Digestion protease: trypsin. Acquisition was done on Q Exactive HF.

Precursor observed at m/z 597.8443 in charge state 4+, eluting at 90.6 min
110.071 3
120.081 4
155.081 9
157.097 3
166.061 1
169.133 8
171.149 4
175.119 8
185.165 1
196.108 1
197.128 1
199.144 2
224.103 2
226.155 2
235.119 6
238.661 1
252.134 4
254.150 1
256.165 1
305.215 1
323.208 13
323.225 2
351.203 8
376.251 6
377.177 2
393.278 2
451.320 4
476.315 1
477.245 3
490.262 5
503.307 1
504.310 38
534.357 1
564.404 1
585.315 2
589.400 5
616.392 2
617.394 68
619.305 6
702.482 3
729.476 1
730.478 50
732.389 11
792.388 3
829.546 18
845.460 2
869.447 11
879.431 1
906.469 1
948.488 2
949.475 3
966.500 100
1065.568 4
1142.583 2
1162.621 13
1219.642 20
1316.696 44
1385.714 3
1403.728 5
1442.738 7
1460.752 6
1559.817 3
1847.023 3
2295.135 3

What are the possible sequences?
[TMTpro]-AQLLVVGSPGPVPHLELSDR (confidence 99%)

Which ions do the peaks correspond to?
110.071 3 Imm-H
120.081 4 ?
155.081 9 int PG
157.097 3 int VG
166.061 1 ?
169.133 8 int PV-CO
171.149 4 int VV-CO
175.119 8 y(1)
185.165 1 ?
196.108 1 ?
197.128 1 int PV
199.144 2 int VV
224.103 2 ?
226.155 2 ?
235.119 6 int PH
238.661 1 ?
252.134 4 int PGP
254.150 1 int GPV
256.165 1 int VVG
305.215 1 tag ion
323.208 13 ?
323.225 2 ?
351.203 8 int PGPV
376.251 6 b(1)
377.177 2 y(3)
393.278 2 ?
451.320 4 ?
476.315 1 a(2)
477.245 3 int PHLE
490.262 5 y(4)
503.307 1 ?
504.310 38 b(2)
534.357 1 ?
564.404 1 ?
585.315 2 int PGPVPH
589.400 5 a(3)
616.392 2 ?
617.394 68 b(3)
619.305 6 y(5)
702.482 3 a(4)
729.476 1 ?
730.478 50 b(4)
732.389 11 y(6)
792.388 3 ?
829.546 18 b(5)
845.460 2 ?
869.447 11 y(7)
879.431 1 ?
906.469 1 ?
948.488 2 y(8)-H2O
949.475 3 y(8)-NH3
966.500 100 y(8)
1065.568 4 y(9)
1142.583 2 ?
1162.621 13 y(10)
1219.642 20 y(11)
1316.696 44 y(12)
1385.714 3 y(13)-H2O
1403.728 5 y(13)
1442.738 7 y(14)-H2O
1460.752 6 y(14)
1559.817 3 y(15)
1847.023 3 ?
2295.135 3 ?

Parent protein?
Neural cell adhesion molecule L1 (L1cam, Q05695), residues 603 to 622 (not unique: other genes encoding it, 1).